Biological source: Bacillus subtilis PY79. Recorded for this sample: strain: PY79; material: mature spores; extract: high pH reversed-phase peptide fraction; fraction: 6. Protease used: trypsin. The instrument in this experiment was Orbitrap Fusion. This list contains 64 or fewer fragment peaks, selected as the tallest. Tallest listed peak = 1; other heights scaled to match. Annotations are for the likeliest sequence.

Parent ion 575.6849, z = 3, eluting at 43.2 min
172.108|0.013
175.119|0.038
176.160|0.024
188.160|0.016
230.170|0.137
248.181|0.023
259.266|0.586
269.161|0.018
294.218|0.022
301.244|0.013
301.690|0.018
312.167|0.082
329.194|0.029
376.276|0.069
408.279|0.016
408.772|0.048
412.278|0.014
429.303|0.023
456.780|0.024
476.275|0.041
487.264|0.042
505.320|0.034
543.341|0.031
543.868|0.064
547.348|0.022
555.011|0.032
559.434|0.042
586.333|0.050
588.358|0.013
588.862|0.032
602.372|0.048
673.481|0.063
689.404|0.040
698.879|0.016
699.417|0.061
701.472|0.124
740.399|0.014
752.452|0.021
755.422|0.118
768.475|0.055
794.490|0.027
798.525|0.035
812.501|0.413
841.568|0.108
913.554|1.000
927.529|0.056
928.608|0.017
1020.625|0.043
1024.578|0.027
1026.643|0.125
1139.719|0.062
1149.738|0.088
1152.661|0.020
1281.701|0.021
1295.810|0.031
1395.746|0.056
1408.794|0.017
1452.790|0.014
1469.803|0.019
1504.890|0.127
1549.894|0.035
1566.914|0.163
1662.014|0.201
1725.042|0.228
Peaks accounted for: 376.28 is y1+, 699.42 is y3+, 812.50 is y4+, 927.53 is y5+, 798.53 is b4+, 913.55 is b5+, 1026.64 is b6+, 794.49 is y4-H2O+, 1725.04 is parent+, 230.17 is cleaved tag
Sequence: [TMT6plex]-WILRDIHWK[TMT6plex]
Estimated confidence: 0.80
Competing matches: none close